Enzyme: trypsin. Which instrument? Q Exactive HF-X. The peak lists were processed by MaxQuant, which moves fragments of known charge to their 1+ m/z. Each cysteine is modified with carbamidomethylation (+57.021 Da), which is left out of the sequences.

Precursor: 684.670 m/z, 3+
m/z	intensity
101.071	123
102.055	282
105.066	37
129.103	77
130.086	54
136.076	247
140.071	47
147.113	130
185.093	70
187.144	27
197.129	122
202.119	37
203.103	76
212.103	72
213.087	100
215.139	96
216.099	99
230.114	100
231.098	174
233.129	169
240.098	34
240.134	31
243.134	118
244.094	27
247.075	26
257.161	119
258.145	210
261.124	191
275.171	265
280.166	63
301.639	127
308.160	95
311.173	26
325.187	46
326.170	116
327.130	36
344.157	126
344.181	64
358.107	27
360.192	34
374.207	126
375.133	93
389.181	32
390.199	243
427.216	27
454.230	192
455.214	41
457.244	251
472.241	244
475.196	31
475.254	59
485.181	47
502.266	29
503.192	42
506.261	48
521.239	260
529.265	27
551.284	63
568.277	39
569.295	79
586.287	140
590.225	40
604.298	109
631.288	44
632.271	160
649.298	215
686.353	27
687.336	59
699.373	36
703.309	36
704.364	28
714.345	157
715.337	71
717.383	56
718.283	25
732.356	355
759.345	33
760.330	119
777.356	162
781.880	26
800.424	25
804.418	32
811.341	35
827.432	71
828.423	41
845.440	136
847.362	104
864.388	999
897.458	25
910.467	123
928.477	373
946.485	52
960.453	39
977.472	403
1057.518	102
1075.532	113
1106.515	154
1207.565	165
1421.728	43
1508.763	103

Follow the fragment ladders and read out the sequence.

Converting the precursor at m/z 684.670 (3+) to neutral mass gives 2050.988 Da.

Series: y; read from: C-terminus; start: water plus a proton (19.018):
y1 147.113: +128.095 = K
y2 275.171: +128.058 = Q
y3 390.199: +115.028 = D
y4 521.239: +131.040 = M
y5 649.298: +128.059 = Q
y6 777.356: +128.058 = Q
y7 864.388: +87.032 = S
y8 977.472: +113.084 = L/I
y9 1106.515: +129.043 = E
y10 1207.565: +101.050 = T
Step from the final y ion to the whole peptide (MH+): 844.43 = a gap, not read here

b series, N-terminal end first, starting from the mass of a proton (1.007):
b2 230.114: +229.107 = a gap that could be Q + T
b4 472.241: +242.127 = a gap that could be E + L/I, or K + N
b5 569.295: +97.054 = P
b6 732.356: +163.061 = Y
b7 845.440: +113.084 = L/I
b8 946.485: +101.045 = T
b9 1075.532: +129.047 = E

Partial sequence: <229.107><242.127>PYLTELSQQMDQK. Read L as L or I.

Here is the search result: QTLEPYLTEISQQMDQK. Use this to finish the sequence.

QT weighs 229.106, for the gap of 229.107.
LE weighs 242.127, for the gap of 242.127.
The peptide's calculated mass is 2050.988 Da.

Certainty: 99%
Annotation: 101.071 -> a1; 102.055 -> imm(E); 129.103 -> y1-H2O; 130.086 -> y1-NH3; 136.076 -> imm(Y); 147.113 -> y1; 187.144 -> int(TL-CO); 197.129 -> int(TL-H2O); 202.119 -> a2; 203.103 -> int(TE-CO); 212.103 -> b2-H2O; 213.087 -> b2-NH3; 215.139 -> int(TL); 216.099 -> int(SQ); 230.114 -> b2; 231.098 -> int(TE); 243.134 -> int(LE); 244.094 -> int(DQ); 247.075 -> int(MD); 257.161 -> y2-H2O; 258.145 -> y2-NH3; 261.124 -> y4^2+; 275.171 -> y2; 325.187 -> b3-H2O; 326.170 -> b3-NH3; 344.157 -> int(SQQ); 344.181 -> int(TLE); 374.207 -> int(PYL); 375.133 -> int(QMD); 389.181 -> y6^2+; 390.199 -> y3; 454.230 -> b4-H2O; 455.214 -> b4-NH3; 457.244 -> int(ISQQ); 472.241 -> b4; 475.196 -> int(SQQM); 475.254 -> int(PYLT); 503.192 -> int(QQMD); 521.239 -> y4; 551.284 -> b5-H2O; 569.295 -> b5; 604.298 -> int(PYLTE); 631.288 -> y5-H2O; 632.271 -> y5-NH3; 649.298 -> y5; 704.364 -> a6; 714.345 -> b6-H2O; 715.337 -> b6-NH3; 717.383 -> int(PYLTEI); 732.356 -> b6; 759.345 -> y6-H2O; 760.330 -> y6-NH3; 777.356 -> y6; 781.880 -> y13-H2O^2+; 827.432 -> b7-H2O; 845.440 -> b7; 847.362 -> y7-NH3; 864.388 -> y7; 928.477 -> b8-H2O; 946.485 -> b8; 960.453 -> y8-NH3; 977.472 -> y8; 1057.518 -> b9-H2O; 1075.532 -> b9; 1106.515 -> y9; 1207.565 -> y10